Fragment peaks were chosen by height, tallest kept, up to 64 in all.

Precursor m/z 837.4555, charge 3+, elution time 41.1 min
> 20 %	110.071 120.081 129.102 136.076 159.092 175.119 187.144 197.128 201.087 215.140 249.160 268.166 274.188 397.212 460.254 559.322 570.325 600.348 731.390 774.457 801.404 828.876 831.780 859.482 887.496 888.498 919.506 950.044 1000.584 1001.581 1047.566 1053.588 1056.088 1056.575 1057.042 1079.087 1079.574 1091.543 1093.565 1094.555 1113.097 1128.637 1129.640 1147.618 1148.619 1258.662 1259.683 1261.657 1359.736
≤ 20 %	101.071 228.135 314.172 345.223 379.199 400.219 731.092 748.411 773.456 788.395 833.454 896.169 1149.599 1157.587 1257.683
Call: LTANPDMGRIILNELKMPLNTR - 90%
Modified residues: none; Molecular formula: C108H188N32O32S2; Error: -2.5 ppm; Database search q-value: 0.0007; Observed mass: 2509.345 Da; Order not shown by the fragments: L1-T2, P5-D6, M7-L15, P18-T21
Labelled peaks:
175.119: y1
187.144: a2
197.128: b2-H2O
215.140: b2
268.166: b3-H2O
400.219: b4
600.348: y5
731.390: y6
831.780: parent-NH3^3
859.482: y7
950.044: y16^2
1047.566: y18-NH3^2
1056.088: y18^2
1113.097: y19^2
1148.619: y20^2

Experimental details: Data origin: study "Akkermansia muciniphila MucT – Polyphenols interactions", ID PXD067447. The specimen is from Akkermansia muciniphila ATCC BAA-835. Sample conditions: strain: MucT (ATCC BAA-835); material: cells; medium: basal medium; treatment: vehicle control; time: 21 h. The protease used was trypsin. The spectra come from Orbitrap Exploris 480, and fragmentation was by HCD.